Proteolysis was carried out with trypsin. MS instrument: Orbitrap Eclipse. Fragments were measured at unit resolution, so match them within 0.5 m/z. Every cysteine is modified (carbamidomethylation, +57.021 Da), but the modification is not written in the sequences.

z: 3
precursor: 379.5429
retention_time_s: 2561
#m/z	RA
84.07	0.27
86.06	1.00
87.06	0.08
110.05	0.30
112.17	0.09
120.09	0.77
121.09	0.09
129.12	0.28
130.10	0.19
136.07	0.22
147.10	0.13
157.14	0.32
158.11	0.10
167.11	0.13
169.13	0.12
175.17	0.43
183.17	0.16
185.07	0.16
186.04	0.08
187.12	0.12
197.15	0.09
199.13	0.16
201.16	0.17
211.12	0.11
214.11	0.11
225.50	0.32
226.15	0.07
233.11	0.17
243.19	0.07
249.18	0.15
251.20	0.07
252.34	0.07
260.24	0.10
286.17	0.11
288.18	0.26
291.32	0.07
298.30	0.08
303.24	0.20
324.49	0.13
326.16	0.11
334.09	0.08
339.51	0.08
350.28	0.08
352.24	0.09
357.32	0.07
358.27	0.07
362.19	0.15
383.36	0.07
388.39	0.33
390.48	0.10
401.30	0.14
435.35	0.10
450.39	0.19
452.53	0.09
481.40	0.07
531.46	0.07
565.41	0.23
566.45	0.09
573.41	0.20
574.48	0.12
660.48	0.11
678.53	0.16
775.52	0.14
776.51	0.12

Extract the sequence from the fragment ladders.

In neutral form, the 3+ precursor at m/z 379.5429 has a mass of 1135.607 Da.

Beginning at water plus a proton (19.018), read the y ions from the C-terminus:
y1 175.17: +156.15 = R
y2 303.24: +128.07 = K/Q
y3 450.39: +147.15 = F
y4 565.41: +115.02 = D
y5 678.53: +113.12 = L/I
y6 775.52: +96.99 = P
Remainder from the last y ion to MH+: 361.09 = a gap that this step does not resolve

The b ions, taken from the N-terminus, build up from a proton (1.007):
b2 249.18: +248.17 = a gap consistent with F + T, or M(+15.99) + T
b3 362.19: +113.01 = L/I

These singly charged ions give only part of the sequence: <gap 248.17>LPLDF(K/Q)R. L is written for L/I.

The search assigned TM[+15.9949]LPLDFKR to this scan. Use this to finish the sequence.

TM[+15.9949] accounts for the 248.17 gap (calc. 248.083).
Total: 1135.606 Da calculated, 1135.607 Da from the precursor.

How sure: almost certain, 99%
Peak labels: [(86.06, "imm(L/I)"), (120.09, "imm(F)"), (157.14, "y1-H2O"), (175.17, "y1"), (249.18, "b2"), (303.24, "y2"), (362.19, "b3"), (388.39, "y6^2"), (450.39, "y3"), (565.41, "y4"), (566.45, "y4 13C"), (678.53, "y5"), (775.52, "y6")]